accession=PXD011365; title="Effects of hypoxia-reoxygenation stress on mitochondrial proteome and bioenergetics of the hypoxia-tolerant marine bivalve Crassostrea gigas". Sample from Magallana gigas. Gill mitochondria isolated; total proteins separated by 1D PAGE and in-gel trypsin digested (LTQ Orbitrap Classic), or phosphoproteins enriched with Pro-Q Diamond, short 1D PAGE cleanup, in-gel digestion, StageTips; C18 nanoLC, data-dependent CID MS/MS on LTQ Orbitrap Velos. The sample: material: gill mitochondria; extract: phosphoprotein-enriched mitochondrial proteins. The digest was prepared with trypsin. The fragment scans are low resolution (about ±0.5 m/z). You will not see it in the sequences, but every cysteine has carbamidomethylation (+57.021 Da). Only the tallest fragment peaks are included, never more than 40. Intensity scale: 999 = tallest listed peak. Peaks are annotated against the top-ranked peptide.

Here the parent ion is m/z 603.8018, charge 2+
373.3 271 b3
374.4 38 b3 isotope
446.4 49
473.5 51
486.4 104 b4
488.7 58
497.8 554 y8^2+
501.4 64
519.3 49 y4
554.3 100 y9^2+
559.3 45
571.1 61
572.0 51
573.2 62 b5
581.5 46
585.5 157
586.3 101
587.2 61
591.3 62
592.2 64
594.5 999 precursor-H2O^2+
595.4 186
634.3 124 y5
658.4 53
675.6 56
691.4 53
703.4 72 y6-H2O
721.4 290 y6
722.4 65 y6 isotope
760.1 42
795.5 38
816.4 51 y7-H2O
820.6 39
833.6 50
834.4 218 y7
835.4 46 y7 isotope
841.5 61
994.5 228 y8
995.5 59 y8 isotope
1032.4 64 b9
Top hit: VLCLSDCAIR
Certainty: 0.99
Molecular formula: C49H87N15O16S2
Monoisotopic mass: 1205.5897 Da
Precursor error: -0.5 ppm
Share of listed intensity explained: 70%
Precursor neutral mass: 1205.589 Da
Residues the ladder does not order: C7-I9